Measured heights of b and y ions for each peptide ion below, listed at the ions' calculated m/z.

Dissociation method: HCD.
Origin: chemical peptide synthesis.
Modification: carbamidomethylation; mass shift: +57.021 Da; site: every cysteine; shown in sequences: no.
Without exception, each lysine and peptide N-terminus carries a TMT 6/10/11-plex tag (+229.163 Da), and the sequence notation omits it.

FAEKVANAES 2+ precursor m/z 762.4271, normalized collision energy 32
(235.092,1) [y2]
(306.130,1) [y3]
(377.239,22) [b1]
(448.276,12) [b2]
(517.326,31) [b5 2+]
(552.845,38) [b6 2+]
(577.318,20) [b3]
(609.866,77) [b7 2+]
(645.385,53) [b8 2+]
(709.906,100) [b9 2+]
(934.576,7) [b4]
(947.536,20) [y7]
(1033.645,6) [b5]
(1076.578,8) [y8]
(1104.682,7) [b6]
(1147.616,19) [y9]
(1218.725,3) [b7]

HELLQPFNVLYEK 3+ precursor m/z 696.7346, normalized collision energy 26
(305.182,3) [b3 2+]
(334.694,4) [y3 2+]
(361.724,4) [b4 2+]
(367.229,2) [b1]
(376.276,21) [y1]
(391.237,2) [y4 2+]
(425.753,32) [b5 2+]
(474.279,9) [b6 2+]
(496.272,4) [b2]
(505.318,46) [y2]
(547.813,11) [b7 2+]
(571.326,4) [y7 2+]
(604.835,54) [b8 2+]
(609.356,8) [b3]
(619.853,14) [y8 2+]
(654.369,100) [b9 2+]
(668.382,93) [y3]
(683.882,1) [y9 2+]
(710.911,12) [b10 2+]
(722.440,21) [b4]
(781.466,69) [y4]
(792.443,3) [b11 2+]
(850.498,80) [b5]
(880.534,12) [y5]
(994.577,14) [y6]
(1094.620,5) [b7]
(1141.646,2) [y7]
(1208.662,4) [b8]
(1238.698,9) [y8]
(1307.731,4) [b9]
(1420.815,1) [b10]

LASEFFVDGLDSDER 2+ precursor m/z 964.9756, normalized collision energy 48
(175.119,51) [y1]
(304.162,100) [y2]
(343.254,37) [b1]
(414.291,19) [b2]
(419.188,2) [y3]
(501.323,15) [b3]
(506.221,15) [y4]
(621.247,1) [y5]
(630.366,26) [b4]
(777.434,11) [b5]
(791.353,9) [y7]
(924.503,3) [b6]

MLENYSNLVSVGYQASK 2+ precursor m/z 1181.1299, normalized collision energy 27
(361.211,24) [b1]
(376.276,40) [y1]
(463.308,33) [y2]
(474.295,24) [b2]
(534.345,29) [y3]
(603.337,38) [b3]
(662.403,24) [y4]
(717.380,24) [b4]
(825.467,14) [y5]
(880.444,33) [b5]
(882.488,100) [y6]
(967.476,17) [b6]
(981.557,21) [y7]
(1068.589,83) [y8]
(1081.519,19) [b7]
(1167.657,31) [y9]
(1194.603,31) [b8]
(1280.741,9) [y10]
(1293.671,47) [b9]
(1380.703,9) [b10]
(1394.784,7) [y11]
(1479.771,12) [b11]
(1481.816,12) [y12]
(1536.793,5) [b12]

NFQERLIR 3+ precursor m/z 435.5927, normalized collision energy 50
(175.119,100) [y1]
(279.198,3) [y4 2+]
(288.203,23) [y2]
(343.719,1) [y5 2+]
(344.213,97) [b1]
(401.287,20) [y3]
(452.746,2) [b5 2+]
(491.282,19) [b2]
(619.340,7) [b3]
(748.383,5) [b4]

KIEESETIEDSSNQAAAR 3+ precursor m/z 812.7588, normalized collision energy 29
(175.119,20) [y1]
(246.156,5) [y2]
(294.218,12) [b1 2+]
(317.193,9) [y3]
(350.760,8) [b2 2+]
(388.230,11) [y4]
(415.281,26) [b3 2+]
(479.802,38) [b4 2+]
(516.289,7) [y5]
(523.318,20) [b5 2+]
(587.428,5) [b1]
(587.840,78) [b6 2+]
(630.332,14) [y6]
(638.363,100) [b7 2+]
(694.906,41) [b8 2+]
(700.512,3) [b2]
(717.364,18) [y7]
(759.427,43) [b9 2+]
(804.396,71) [y8]
(816.940,56) [b10 2+]
(829.555,6) [b3]
(860.456,14) [b11 2+]
(903.972,7) [b12 2+]
(919.423,56) [y9]
(958.597,6) [b4]
(960.994,7) [b13 2+]
(1025.023,5) [b14 2+]
(1045.629,5) [b5]
(1048.465,84) [y10]
(1060.542,6) [b15 2+]
(1096.060,4) [b16 2+]
(1131.579,11) [b17 2+]
(1161.549,28) [y11]
(1174.672,14) [b6]
(1262.597,28) [y12]
(1275.720,10) [b7]
(1388.804,3) [b8]
(1391.640,6) [y13]
(1478.672,12) [y14]
(1517.846,2) [b9]
(1607.714,7) [y15]
(1632.873,1) [b10]
(1736.757,4) [y16]
(1849.841,3) [y17]

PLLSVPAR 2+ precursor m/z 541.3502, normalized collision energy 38
(175.119,100) [y1]
(343.209,25) [y3]
(440.307,38) [b2]
(442.277,8) [y4]
(529.309,30) [y5]
(553.391,37) [b3]
(640.423,81) [b4]
(642.393,28) [y6]
(739.492,59) [b5]
(755.477,21) [y7]
(836.544,5) [b6]
(907.581,22) [b7]